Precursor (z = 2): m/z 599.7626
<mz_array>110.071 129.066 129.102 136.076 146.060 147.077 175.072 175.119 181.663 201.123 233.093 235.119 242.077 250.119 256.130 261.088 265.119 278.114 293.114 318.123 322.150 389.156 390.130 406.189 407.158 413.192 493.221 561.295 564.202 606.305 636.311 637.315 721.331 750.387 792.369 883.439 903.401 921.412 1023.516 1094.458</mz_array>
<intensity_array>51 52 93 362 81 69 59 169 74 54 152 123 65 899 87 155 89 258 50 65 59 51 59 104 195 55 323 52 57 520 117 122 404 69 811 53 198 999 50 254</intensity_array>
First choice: NYEADLSAC(cam)R (very strong, 99%)
PTMs: carbamidomethylation on C9 | Calculated mass: 1197.5084 Da | Precursor error: +1.8 ppm | Share of listed intensity explained: 76% | Bonds covered: 7 of 9 | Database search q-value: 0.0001 | Organism: Mycobacterium tuberculosis | Order not shown by the fragments: N1-Y2, A8-C9
Assignments: y8+ 921.412, a2+ 250.119, y7+ 792.369, y5+ 606.305, y6+ 721.331, imm Y 136.076, y4+ 493.221, b2+ 278.114, y8-H2O+ 903.401, b3+ 407.158, y1+ 175.119, b2-NH3+ 261.088, y3+ 406.189, YE-CO internal 265.119, y2-NH3+ 318.123, b3-NH3+ 390.130, LS internal 201.123, YE internal 293.114

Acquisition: The biological source of the sample is Mycobacterium tuberculosis H37Rv. The protein sample was treated with trypsin for digestion. Instrument: Orbitrap Eclipse.